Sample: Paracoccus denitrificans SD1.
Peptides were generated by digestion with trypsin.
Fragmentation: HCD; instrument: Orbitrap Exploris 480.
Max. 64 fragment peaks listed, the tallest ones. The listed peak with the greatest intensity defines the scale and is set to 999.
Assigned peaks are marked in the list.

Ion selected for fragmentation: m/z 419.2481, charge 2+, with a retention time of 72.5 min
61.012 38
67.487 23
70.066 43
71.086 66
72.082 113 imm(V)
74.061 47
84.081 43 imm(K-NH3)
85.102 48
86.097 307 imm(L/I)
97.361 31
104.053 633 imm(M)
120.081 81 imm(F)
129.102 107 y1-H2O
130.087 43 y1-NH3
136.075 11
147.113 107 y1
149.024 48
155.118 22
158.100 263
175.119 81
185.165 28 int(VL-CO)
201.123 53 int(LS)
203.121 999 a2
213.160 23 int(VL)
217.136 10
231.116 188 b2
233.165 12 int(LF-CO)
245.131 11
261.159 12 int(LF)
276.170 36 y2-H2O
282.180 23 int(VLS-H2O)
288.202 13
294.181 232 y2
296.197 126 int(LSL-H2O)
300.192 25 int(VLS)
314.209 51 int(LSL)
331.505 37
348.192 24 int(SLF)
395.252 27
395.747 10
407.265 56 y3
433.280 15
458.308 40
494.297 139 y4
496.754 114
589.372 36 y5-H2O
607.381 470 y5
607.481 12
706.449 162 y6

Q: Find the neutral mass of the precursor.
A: Take the m/z, subtract 1.00728, multiply what remains by 2, and you get 836.482 Da.

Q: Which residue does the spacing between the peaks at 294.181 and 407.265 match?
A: The residue matching the gap of 113.084 is leucine or isoleucine (L/I), residue mass 113.084.

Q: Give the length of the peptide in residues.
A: Residue count: 7.

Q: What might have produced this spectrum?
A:
* MVLSLFK: high

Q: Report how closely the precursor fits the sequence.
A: The error is -1.6 ppm relative to the theoretical m/z of 419.2488.